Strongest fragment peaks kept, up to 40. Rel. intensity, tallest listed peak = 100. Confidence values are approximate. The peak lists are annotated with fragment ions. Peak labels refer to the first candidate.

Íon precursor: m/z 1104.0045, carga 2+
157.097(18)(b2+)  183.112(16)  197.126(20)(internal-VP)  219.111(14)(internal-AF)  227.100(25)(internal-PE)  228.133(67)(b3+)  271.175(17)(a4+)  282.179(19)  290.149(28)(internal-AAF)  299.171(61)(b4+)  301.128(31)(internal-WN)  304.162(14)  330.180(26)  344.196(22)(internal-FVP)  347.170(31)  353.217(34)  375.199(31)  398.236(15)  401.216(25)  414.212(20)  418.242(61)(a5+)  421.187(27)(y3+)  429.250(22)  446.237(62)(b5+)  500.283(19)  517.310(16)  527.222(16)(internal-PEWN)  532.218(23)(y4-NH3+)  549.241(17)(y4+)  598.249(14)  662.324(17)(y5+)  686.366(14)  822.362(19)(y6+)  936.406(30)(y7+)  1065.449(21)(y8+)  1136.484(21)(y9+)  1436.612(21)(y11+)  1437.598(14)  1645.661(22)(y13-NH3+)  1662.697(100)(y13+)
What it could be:
  GVAAFVPEWNAENC(+57.02)IQC(+57.02)NK [secure, 99%]
Formula: C95H143N27O30S2 | Matched intensity: 70% | Bonds covered: 13 of 18 | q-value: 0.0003 | Stretches of unproven order: G1-V2, P7-E8, W9-N10, C17-K19

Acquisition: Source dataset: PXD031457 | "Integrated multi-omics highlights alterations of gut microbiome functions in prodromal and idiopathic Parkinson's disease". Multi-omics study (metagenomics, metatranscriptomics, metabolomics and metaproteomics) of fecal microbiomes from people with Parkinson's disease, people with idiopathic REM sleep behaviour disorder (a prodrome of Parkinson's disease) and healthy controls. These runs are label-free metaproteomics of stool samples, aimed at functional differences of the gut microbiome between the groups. The sample: organism: human gut metagenome; material: feces. The protein sample was treated with trypsin for digestion. Instrument: Q Exactive HF.